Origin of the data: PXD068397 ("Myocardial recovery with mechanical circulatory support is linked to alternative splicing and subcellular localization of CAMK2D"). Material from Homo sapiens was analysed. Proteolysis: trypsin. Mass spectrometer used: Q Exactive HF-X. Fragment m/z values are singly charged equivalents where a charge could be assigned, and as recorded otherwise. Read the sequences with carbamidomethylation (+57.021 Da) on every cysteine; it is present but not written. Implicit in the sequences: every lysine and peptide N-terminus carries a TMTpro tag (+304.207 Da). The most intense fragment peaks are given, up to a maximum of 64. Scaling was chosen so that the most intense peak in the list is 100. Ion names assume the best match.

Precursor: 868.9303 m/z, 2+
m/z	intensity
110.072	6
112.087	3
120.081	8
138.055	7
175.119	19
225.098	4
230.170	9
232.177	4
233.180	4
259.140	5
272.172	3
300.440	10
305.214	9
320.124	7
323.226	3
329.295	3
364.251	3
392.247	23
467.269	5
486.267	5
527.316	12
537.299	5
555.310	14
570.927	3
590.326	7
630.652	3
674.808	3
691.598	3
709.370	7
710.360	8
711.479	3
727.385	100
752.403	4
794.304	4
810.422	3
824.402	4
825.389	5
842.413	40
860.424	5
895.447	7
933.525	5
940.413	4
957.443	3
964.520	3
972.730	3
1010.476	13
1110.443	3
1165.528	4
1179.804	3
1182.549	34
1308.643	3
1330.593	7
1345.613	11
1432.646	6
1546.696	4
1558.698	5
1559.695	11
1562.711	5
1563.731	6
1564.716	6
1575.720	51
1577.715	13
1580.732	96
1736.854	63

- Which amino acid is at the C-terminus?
  The residue is arginine (R).

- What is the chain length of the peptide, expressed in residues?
  Residue count: 12.

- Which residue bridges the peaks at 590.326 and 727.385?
  The spacing of 137.059 matches histidine (H), whose residue mass is 137.059.

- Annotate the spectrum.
  y1 175.119
y5 590.326
y6 727.385
y7 842.413
y8 957.443
y10 1182.549
y11 1345.613
b1 392.247
b2 555.310
b5 895.447
b6 1010.476
b9²⁺ 674.808
y2-NH3 259.140
y4-NH3 486.267
y6-H2O 709.370
y6-NH3 710.360
y7-H2O 824.402
y7-NH3 825.389
y8-NH3 940.413
y10-NH3 1165.528
b2-H2O 537.299
b9-H2O 1330.593
a1 364.251
a2 527.316
p-NH3²⁺ 860.424
p 1736.854
HS internal 225.098
H immonium 110.072
R-NH3 immonium 112.087
cleaved tag 305.214

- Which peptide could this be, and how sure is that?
  SYPQDDHSNLTR
Confidence: secure